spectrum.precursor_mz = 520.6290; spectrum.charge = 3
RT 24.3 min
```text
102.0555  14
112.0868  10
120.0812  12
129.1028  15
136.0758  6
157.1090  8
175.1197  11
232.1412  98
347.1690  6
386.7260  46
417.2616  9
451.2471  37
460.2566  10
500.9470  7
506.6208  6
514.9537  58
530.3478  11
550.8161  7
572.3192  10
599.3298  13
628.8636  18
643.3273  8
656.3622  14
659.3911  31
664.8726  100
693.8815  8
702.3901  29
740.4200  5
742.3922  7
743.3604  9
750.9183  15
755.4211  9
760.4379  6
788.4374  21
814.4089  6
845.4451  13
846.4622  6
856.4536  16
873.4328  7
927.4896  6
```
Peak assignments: 175.12 y1+ +R, 232.14 y2+ +G, 347.17 y3+ +D, 460.26 y4+ +I, 386.73 y7++ +GVR, 451.25 y8++ +E, 572.32 y10++ +LE, 702.39 y12++ +FI, 417.26 b3+ +RFI, 530.35 b4+ +L, 659.39 b5+ +E, 788.44 b6+ +E, 550.82 b9++ +GVR, 664.87 b11++ +ID, 157.11 y1-H2O+, 599.33 y5-NH3+, 755.42 y7-NH3+, 693.88 y12-NH3++, 927.49 b8-NH3+, 656.36 b11-NH3++, 760.44 a6+, 514.95 precursor-NH3+++, 102.06 immonium E, 112.09 immonium R-NH3, 120.08 immonium F
Possible sequences:
1) RFILEEGVRIDGR (very high, 99%)
Mods: none | Precursor error: +4.6 ppm | Explained intensity: 80% | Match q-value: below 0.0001 | Protein match: Polyribonucleotide nucleotidyltransferase (pnp, A0A1M6B5I4) | Residues whose order the peaks leave open: F2-I3, G7-R9

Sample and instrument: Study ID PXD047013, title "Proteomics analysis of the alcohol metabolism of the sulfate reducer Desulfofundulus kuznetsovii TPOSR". Sampled organism(s): Desulfofundulus sp. TPOSR. The digest was prepared with trypsin. MS instrument: Orbitrap Exploris 480 | fragmentation: HCD.